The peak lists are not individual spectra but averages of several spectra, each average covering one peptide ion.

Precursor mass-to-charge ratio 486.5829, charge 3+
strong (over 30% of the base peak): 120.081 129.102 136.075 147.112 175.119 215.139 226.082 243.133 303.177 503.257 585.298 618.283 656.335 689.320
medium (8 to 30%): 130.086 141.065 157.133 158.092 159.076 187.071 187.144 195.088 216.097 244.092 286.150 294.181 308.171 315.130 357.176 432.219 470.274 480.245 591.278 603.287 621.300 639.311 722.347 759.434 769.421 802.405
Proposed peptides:
#1 KNVQDAIADAEQR (0.99)
Formula: C59H100N20O23; Bonds covered: 9 of 12; Source protein: Keratin, type II cytoskeletal 2 epidermal (KRT2, P35908); Protein's organism: Homo sapiens; Order not shown by the fragments: K1-Q4
Peak assignments:
175.119	y1
303.177	y2
432.219	y3
503.257	y4
618.283	y5
689.320	y6
802.405	y7
470.274	b4
585.298	b5
656.335	b6
769.421	b7
158.092	y1-NH3
286.150	y2-NH3
639.311	b6-NH3
159.076	int(DA-CO)
187.071	int(DA)
216.097	int(QD-CO)
244.092	int(QD)
315.130	int(QDA)

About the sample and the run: Derived from Homo sapiens. Tandem mass spectra were obtained by HCD.